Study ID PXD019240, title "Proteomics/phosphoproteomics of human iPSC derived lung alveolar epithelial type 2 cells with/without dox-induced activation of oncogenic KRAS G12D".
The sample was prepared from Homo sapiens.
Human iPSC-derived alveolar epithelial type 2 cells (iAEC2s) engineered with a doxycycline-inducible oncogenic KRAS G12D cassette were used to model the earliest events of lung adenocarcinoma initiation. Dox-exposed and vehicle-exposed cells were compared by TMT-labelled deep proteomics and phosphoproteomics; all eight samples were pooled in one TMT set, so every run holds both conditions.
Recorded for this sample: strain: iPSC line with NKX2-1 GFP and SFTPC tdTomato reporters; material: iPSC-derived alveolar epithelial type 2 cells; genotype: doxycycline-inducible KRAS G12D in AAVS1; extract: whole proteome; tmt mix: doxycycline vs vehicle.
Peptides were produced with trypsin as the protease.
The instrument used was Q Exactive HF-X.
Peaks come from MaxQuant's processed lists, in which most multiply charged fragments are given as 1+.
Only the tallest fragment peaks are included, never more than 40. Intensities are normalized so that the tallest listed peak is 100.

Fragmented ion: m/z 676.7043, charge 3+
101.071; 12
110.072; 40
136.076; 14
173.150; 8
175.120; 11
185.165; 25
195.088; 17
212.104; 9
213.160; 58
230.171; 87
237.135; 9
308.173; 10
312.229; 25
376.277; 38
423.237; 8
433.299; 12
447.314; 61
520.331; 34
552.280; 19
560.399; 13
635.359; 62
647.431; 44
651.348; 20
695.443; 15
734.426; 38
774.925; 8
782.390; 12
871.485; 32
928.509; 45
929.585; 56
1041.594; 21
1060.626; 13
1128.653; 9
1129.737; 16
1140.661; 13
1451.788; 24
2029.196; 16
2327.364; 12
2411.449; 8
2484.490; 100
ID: TAIHEVMEQQTISIAK(tmt)
Certainty: 0.99
Theoretical neutral mass: 2027.0924 Da; Matched intensity: 37%
Peak assignments: {"230.171": "whole tag", "447.314": "y(2)", "928.509": "y(14)++", "647.431": "y(4)", "110.072": "imm(H)", "376.277": "y(1)", "651.348": "b(6)", "552.280": "b(5)", "560.399": "y(3)", "782.390": "b(7)", "101.071": "imm(Q)", "423.237": "b(4)"}